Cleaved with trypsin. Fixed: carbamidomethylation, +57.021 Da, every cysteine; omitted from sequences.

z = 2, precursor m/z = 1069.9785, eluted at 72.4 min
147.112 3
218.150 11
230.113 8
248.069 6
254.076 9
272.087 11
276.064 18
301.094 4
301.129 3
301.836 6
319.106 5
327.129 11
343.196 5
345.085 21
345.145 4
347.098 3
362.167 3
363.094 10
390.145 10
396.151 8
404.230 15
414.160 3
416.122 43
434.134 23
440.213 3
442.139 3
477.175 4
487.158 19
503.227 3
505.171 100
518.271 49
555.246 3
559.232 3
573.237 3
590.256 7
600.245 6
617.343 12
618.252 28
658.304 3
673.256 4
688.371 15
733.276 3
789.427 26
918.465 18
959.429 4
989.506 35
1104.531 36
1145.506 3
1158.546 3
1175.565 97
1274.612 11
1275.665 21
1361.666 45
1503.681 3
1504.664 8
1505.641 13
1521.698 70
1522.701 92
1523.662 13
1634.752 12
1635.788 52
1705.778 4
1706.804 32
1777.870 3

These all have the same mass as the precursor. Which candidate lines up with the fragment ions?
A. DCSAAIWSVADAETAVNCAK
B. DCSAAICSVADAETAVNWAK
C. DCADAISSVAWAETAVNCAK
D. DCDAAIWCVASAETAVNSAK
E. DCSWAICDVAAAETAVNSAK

Option B. Ion types: b and y; matched: 9 for A, 20 for B, 5 for C, 3 for D and 4 for E.

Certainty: 0.99
Ion assignments:
mz,ion
505.171,b5
1175.565,y11
1522.701,y14 iso1
1521.698,y14
518.271,y4
1361.666,y13
416.122,b4-H2O
1104.531,y10
989.506,y9
618.252,b6
789.427,y7
434.134,b4
345.085,b3-H2O
487.158,b5-H2O
276.064,b2
918.465,y8
404.230,y3
688.371,y6
617.343,y5
1634.752,y15
1274.612,y12
218.150,y2
390.145,CSAA internal
363.094,b3
230.113,SAA internal
1504.664,y14-NH3
590.256,a6
248.069,a2
600.245,b6-H2O
319.106,CSA internal
343.196,SAAI internal
477.175,a5
301.094,CSA-H2O internal
147.112,y1
301.129,NW internal
1158.546,y11-NH3
1503.681,y14-H2O